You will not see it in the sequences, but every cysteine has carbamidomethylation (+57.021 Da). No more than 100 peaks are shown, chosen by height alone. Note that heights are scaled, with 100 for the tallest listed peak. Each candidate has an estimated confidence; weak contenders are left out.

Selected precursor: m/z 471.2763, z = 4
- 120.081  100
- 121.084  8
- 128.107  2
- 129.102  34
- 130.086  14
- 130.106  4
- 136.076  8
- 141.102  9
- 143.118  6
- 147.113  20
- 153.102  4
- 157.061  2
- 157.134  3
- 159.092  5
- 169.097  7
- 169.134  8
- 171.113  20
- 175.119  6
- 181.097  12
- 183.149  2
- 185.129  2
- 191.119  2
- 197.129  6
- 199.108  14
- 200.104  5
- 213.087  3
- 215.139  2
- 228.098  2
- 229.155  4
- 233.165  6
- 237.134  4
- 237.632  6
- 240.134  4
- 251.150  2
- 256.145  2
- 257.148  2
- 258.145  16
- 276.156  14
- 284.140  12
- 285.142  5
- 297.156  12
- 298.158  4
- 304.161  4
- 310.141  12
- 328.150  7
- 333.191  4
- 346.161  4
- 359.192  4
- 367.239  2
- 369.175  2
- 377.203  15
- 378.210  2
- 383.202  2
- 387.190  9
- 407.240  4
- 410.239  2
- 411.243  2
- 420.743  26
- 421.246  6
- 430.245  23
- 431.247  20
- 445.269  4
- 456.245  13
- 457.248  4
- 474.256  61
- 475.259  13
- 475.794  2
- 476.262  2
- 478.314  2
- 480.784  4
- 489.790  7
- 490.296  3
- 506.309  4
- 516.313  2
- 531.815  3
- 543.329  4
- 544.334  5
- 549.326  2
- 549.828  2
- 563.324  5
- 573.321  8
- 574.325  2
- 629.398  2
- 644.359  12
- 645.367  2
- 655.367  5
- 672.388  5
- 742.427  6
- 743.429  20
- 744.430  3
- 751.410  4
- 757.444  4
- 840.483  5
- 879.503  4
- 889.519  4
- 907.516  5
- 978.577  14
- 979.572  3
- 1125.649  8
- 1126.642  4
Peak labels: 147.11 [y1 +K], 276.16 [y2 +E], 377.20 [y3 +T], 474.26 [y4 +P], 237.63 [y4^2+], 573.32 [y5 +V], 644.36 [y6 +A], 757.44 [y7 +L], 367.24 [b7^2+], 978.58 [b10 +SSA], 489.79 [b10^2+], 1125.65 [b11 +F], 563.32 [b11^2+], 129.10 [y1-H2O], 130.09 [y1-NH3], 258.15 [y2-H2O], 359.19 [y3-H2O], 456.25 [y4-H2O], 889.52 [b9-H2O], 445.27 [b9-H2O^2+], 480.78 [b10-H2O^2+], 143.12 [internal LG-CO], 157.13 [internal LA-CO], 169.13 [internal VP-CO], 171.11 [internal LG], 181.10 [internal PT-H2O], 185.13 [internal LA], 197.13 [internal VP], 199.11 [internal PT], 237.13 [internal VH], 251.15 [internal HL], 310.14 [internal PTE-H2O], 328.15 [internal PTE], 407.24 [internal VHLG], 478.31 [internal KVHL], 120.08 [immonium F], 121.08 [immonium F 13C], 130.11 [y1-H2O 13C], 378.21 [y3 13C], 457.25 [y4-H2O 13C], 475.26 [y4 13C], 476.26 [y4 13C2], 490.30 [b10^2+ 13C], 574.33 [y5 13C], 645.37 [y6 13C], 979.57 [b10 13C], 1126.64 [b11 13C]
Call: VKVHLGVSSAFLAVPTEK
Confidence: 99%
Not ruled out: none close
Modified residues: none
Monoisotopic mass: 1881.0724 Da
Precursor mass error: +2.0 ppm
Intensity explained: 63%
Bonds covered: 9 of 17
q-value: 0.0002
Observed mass: 1881.076 Da
Order not shown by the fragments: V1-V7, S8-A10

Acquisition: Protein digestion was performed with trypsin. What were the spectra measured on? Q Exactive.